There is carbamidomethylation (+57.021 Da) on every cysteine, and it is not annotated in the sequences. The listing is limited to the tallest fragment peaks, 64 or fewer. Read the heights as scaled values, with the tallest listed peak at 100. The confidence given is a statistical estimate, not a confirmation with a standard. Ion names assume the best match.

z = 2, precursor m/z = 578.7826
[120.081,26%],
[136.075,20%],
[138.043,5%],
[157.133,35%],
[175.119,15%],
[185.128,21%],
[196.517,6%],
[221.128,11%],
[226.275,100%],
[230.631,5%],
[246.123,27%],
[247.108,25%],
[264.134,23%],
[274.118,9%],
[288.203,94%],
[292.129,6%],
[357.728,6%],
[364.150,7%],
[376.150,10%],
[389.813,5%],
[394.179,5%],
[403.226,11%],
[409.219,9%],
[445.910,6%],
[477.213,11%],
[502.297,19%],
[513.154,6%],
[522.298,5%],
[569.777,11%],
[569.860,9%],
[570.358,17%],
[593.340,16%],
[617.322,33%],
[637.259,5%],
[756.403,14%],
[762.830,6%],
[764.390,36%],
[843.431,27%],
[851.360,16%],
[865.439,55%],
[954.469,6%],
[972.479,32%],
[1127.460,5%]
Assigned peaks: y1 (175.119), y2 (288.203), y3 (403.226), y4 (502.297), y5 (617.322), y6 (764.390), y7 (865.439), b2 (292.129), b2-H2O (274.118), b3-NH3 (376.150), b5-H2O (637.259), b7-H2O (851.360), a2 (264.134), precursor-H2O²⁺ (569.777), internal-TFD (364.150), imm F (120.081), imm Y (136.075)
Rank 1: QYTFDVDLR [almost certain]
Modified residues: none
Theoretical neutral mass: 1155.5560 Da
Error: -4.7 ppm
Explained intensity: 49%
Bonds covered: 7 of 8
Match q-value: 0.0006
Organism: Chlamydomonas reinhardtii
Observed mass: 1155.551 Da

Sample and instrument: Species in the dataset: Synechocystis sp. PCC 6803 and Chlamydomonas reinhardtii. Sample conditions: extract: co-immunoprecipitation eluate, in-gel trypsin digest. Digestion enzyme: trypsin. Which fragmentation method? HCD.